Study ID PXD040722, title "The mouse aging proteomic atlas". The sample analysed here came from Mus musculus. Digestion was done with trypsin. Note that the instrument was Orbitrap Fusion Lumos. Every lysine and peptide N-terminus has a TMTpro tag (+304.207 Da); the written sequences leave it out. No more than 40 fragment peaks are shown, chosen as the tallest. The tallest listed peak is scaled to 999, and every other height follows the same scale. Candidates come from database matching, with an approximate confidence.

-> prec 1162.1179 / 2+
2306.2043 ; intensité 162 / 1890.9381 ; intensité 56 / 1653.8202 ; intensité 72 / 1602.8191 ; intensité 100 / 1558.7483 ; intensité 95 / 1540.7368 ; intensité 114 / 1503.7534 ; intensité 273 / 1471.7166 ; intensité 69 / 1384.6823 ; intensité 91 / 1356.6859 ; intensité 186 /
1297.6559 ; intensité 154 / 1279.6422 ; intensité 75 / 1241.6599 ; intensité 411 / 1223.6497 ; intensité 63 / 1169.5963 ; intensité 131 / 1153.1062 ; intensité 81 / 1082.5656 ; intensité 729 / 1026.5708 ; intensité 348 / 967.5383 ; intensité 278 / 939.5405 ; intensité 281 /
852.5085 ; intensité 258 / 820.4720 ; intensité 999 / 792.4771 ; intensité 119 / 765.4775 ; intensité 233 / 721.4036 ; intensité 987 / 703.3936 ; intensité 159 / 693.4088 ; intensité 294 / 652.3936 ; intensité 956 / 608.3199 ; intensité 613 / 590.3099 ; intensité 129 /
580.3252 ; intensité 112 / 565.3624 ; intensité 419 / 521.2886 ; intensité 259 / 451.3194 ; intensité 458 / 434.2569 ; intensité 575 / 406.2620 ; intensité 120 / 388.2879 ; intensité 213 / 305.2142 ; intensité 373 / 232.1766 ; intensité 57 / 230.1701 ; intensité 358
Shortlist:
1) ESSLVFDSQSSSISNK, confident
Mods: only the fixed ones
Chemical formula: C87[13C]14H165N21[15N]4O36
Intensity explained: 93%
Bonds covered: 15 of 15
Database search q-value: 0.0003
Source protein: Aminopeptidase N (Anpep, P97449)
Position in protein: 363-378
Taxon: Mus musculus
Precursor neutral mass: 2322.221 Da
Assigned peaks: 305.2142 (intact tag) | 406.2620 (a1) | 434.2569 (b1) | 451.3194 (y1) | 521.2886 (b2) | 565.3624 (y2) | 580.3252 (a3) | 590.3099 (b3-18) | 608.3199 (b3) | 652.3936 (y3) | 693.4088 (a4) | 703.3936 (b4-18) | 721.4036 (b4) | 765.4775 (y4) | 792.4771 (a5) | 820.4720 (b5) | 852.5085 (y5) | 939.5405 (y6) | 967.5383 (b6) | 1026.5708 (y7) | 1082.5656 (b7) | 1153.1062 (precursor-18(2+)) | 1169.5963 (b8) | 1223.6497 (y9-18) | 1241.6599 (y9) | 1279.6422 (b9-18) | 1297.6559 (b9) | 1356.6859 (y10) | 1384.6823 (b10) | 1471.7166 (b11) | 1503.7534 (y11) | 1540.7368 (b12-18) | 1558.7483 (b12) | 1602.8191 (y12) | 1653.8202 (b13-18)